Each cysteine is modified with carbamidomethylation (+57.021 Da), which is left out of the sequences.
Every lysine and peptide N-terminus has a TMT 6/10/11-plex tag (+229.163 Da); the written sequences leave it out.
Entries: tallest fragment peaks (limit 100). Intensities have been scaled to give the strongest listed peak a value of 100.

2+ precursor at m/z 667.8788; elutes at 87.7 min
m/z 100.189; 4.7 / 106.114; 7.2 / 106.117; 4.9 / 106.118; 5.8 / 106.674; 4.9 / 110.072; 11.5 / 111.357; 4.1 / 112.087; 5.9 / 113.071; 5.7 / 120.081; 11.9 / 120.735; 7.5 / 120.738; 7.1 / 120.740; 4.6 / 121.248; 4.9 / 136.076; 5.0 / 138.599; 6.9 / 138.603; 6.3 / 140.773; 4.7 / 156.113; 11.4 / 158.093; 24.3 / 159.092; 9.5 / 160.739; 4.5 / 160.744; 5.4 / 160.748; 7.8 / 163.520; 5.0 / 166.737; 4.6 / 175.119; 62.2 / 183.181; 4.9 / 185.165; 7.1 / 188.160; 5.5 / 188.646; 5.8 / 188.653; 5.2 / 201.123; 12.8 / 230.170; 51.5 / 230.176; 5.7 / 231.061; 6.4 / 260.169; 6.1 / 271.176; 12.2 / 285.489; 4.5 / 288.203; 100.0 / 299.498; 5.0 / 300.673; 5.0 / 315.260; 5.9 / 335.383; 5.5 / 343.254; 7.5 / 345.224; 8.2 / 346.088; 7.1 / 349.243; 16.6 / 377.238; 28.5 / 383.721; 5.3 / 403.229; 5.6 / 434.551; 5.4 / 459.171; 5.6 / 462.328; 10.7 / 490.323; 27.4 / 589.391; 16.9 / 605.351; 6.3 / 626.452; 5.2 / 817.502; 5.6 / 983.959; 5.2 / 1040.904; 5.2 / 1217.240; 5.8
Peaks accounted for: 175.12 is y1, 288.20 is y2, 403.23 is y3, 377.24 is b1, 490.32 is b2, 589.39 is b3, 817.50 is b5, 158.09 is y1-NH3, 271.18 is y2-NH3, 349.24 is a1, 462.33 is a2, 231.06 is int(DD), 346.09 is int(DDD), 459.17 is int(LDDD), 112.09 is immonium R-NH3, 120.08 is immonium F, 230.17 is tag ion
Shortlist:
#1 FLVLDDDIR, 0.99
Modified residues: only the fixed ones
Elemental formula: C58[13C]4H100N13[15N]O18
Theoretical neutral mass: 1333.7445 Da
Share of listed intensity explained: 59%
Bond coverage: 7 of 8
Source protein: Armadillo repeat-containing protein 6 homolog (CG5721, Q7K486)
Protein positions: 221-229
Observed mass: 1333.743 Da
Order not shown by the fragments: L4-D5

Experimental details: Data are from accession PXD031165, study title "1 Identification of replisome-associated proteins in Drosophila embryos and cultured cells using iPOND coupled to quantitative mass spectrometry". Sample origin: Drosophila melanogaster. Protein cleavage by trypsin. The spectra were recorded with HCD fragmentation.